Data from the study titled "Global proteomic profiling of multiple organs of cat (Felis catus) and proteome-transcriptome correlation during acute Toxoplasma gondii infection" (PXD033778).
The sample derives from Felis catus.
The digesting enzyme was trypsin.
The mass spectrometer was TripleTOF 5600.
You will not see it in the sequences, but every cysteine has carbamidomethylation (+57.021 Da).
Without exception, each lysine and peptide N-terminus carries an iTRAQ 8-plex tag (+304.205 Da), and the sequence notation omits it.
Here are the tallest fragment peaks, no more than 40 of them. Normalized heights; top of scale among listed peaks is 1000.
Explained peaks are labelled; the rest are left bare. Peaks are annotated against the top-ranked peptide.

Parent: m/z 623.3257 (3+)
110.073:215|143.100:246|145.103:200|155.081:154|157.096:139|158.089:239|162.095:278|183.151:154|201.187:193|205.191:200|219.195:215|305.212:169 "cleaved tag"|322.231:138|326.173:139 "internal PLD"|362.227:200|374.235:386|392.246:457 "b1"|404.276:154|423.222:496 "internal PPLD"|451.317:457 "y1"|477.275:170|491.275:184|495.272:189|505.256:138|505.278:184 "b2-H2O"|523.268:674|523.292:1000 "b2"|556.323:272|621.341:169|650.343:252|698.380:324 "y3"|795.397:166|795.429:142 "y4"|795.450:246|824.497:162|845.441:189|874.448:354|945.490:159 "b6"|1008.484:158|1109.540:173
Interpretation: SMPPLDQPSCK (prob. 99%)
PTMs: only the fixed ones | Calculated monoisotopic mass: 1866.9793 Da | Error: -12.9 ppm | Intensity explained: 35% | Source protein: Endophilin-A2 (SH3GL1, A0ABI8AR65) | Measured neutral mass: 1866.955 Da